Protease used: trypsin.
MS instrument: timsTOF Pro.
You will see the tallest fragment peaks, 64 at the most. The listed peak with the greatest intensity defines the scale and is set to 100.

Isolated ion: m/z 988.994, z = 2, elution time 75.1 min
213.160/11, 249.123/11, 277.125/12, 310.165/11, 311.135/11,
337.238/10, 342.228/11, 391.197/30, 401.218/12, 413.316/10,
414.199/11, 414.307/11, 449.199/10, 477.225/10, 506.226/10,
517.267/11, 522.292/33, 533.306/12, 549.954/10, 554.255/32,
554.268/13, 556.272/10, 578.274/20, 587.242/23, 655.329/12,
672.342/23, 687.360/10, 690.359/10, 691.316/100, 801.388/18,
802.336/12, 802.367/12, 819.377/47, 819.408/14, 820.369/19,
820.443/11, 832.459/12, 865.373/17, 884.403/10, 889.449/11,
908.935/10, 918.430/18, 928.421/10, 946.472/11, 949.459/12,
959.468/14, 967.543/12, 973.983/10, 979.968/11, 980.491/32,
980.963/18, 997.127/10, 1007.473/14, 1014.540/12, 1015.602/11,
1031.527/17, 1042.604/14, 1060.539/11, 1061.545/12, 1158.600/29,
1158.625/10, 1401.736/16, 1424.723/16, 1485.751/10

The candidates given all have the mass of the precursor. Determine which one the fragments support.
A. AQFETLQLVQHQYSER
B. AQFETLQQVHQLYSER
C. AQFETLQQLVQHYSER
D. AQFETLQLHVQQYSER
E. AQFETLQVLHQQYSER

C
Counting the matched b and y ions gives 6 for A, 6 for B, 10 for C, 4 for D and 4 for E.

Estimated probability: 99%
Annotated peaks: {"391.197": "y3+", "506.226": "internal-QFET", "554.255": "y4+", "672.342": "b6-H2O+", "690.359": "b6+", "691.316": "y5+", "801.388": "b7-NH3+", "802.336": "y6-NH3+", "819.377": "y6+", "889.449": "y14++", "918.430": "y7+", "946.472": "b8+", "980.491": "prec-NH3++", "1031.527": "y8+", "1158.625": "b10+"}